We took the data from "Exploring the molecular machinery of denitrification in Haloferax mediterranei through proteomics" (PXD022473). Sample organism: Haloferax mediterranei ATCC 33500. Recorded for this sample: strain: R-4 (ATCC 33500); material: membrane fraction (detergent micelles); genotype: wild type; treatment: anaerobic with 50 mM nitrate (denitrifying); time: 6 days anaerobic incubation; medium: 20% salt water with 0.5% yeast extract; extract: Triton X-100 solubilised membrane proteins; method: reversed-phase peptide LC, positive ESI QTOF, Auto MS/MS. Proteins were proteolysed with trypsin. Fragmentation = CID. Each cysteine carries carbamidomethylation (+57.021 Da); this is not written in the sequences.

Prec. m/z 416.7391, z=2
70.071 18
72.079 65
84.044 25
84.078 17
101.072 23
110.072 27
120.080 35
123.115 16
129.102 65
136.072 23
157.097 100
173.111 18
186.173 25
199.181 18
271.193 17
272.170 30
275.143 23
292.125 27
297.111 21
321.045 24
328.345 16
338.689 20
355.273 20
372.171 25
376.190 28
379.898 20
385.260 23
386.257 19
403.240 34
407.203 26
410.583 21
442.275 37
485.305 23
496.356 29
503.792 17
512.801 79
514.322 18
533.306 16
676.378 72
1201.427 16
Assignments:
* 157.097 = b2
* 676.378 = y5
* 129.102 = a2
* 72.079 = immonium V
* 272.170 = y2
* 84.044 = immonium Q-NH3
* 101.072 = immonium Q
* 385.260 = y3
* 338.689 = y5(2+)
Proposed peptides: {"GVYQIPR": "70%", "another sequence or form": "30%"}